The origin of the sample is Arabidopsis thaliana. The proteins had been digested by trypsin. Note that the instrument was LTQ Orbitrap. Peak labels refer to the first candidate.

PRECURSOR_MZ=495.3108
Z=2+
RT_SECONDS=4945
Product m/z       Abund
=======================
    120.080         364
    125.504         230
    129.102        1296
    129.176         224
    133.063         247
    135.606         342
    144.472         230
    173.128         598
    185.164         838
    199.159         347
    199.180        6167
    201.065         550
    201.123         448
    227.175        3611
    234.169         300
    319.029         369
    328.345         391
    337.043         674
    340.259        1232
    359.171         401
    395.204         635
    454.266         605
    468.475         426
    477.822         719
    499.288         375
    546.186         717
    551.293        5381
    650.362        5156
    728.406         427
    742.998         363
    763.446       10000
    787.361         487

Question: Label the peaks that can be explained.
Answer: 395.204 -> y3 +GYR, 551.293 -> y5 +GV, 650.362 -> y6 +V, 763.446 -> y7 +L, 227.175 -> b2 +LI, 340.259 -> b3 +L, 199.180 -> a2

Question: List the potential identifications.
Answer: LILVGVGYR
P(correct): 99%

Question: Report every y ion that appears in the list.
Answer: y3, y5, y6 and y7.

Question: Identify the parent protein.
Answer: Large ribosomal subunit protein uL6c (RPL6, O23049), residues 130 to 138; number of other genes with the same peptide: 1.